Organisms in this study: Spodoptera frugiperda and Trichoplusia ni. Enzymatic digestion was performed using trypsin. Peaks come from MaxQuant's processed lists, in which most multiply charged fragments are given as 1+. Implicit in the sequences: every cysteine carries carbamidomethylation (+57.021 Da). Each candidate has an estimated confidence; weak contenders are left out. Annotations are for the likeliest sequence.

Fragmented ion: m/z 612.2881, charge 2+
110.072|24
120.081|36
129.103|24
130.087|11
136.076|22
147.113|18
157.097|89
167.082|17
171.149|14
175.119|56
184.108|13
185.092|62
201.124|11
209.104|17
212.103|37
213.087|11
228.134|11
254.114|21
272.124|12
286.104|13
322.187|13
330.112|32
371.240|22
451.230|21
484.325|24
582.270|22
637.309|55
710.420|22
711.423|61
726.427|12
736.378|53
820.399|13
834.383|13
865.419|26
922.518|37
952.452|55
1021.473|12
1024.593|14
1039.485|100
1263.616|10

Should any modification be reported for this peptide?
None.

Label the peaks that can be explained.
175.12  y1 +R
451.23  y3 +FE
637.31  y4 +W
736.38  y5 +V
865.42  y6 +E
952.45  y7 +S
1039.49  y8 +S
185.09  b2 +SP
272.12  b3 +S
1021.47  y8-H2O
167.08  b2-H2O
254.11  b3-H2O
157.10  a2
120.08  imm(F)

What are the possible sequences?
SPSSEVWFER [0.99]

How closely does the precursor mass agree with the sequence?
Calculation gives m/z 612.2882, hence an error of -0.2 ppm.

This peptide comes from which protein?
Serine/threonine-protein kinase TOR (SFRICE_000979, A0A2H1WT31, Spodoptera frugiperda), residues 2201 to 2210; it is shared, with other genes numbering 2.

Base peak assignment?
m/z 1039.485 corresponds to y8, i.e. the last 8 residues (SSEVWFER), charge 1+.